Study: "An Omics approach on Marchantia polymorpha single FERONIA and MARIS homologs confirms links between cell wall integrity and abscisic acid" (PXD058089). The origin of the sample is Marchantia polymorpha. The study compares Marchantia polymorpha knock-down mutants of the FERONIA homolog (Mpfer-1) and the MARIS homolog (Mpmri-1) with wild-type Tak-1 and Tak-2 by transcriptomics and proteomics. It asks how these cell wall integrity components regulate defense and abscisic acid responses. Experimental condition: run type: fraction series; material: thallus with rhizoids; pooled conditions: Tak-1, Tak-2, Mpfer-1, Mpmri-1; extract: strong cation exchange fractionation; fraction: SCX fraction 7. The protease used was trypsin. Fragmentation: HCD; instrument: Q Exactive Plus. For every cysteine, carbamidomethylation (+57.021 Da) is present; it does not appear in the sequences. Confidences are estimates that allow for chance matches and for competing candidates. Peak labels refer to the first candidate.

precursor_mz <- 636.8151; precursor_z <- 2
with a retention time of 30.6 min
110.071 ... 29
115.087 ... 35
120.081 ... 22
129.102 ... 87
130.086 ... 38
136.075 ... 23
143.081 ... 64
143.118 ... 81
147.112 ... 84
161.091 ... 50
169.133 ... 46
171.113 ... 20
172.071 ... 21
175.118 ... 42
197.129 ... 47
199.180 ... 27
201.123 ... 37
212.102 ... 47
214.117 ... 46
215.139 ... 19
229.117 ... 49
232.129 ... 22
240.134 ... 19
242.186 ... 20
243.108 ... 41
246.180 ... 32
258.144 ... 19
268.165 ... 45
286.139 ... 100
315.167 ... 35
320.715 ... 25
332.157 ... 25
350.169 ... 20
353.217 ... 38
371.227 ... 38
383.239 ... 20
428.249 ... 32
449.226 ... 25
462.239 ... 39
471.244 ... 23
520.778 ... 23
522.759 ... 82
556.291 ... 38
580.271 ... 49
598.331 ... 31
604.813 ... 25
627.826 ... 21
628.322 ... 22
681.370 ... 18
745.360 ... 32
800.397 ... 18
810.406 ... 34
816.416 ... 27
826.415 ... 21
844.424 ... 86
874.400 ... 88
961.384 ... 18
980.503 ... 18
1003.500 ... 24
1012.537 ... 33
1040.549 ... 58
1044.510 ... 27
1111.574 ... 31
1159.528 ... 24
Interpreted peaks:
147.112,y1+
246.180,y2+
383.239,y3+
598.331,y5+
745.360,y6+
874.400,y7+
1044.510,y9+
522.759,y9++
1159.528,y10+
580.271,y10++
229.117,b2+
286.139,b3+
129.102,y1-H2O+
130.086,y1-NH3+
810.406,y7-CH4SO+
201.123,a2+
258.144,a3+
604.813,prec-CH4SO++
110.071,immonium H
Rank 1: LDGLEM[+15.9949]TNHVK
Confidence in the match: 99%
Precursor mass error: -1.8 ppm | Share of listed intensity explained: 37% | Bonds covered: 9 of 10 | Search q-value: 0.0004 | From protein: Late embryogenesis abundant protein LEA-2 subgroup domain-containing protein (AXG93_1842s1200, A0A176WGH9) | Residues: 169-179 | Taxon: Marchantia polymorpha | Measured neutral mass: 1271.616 Da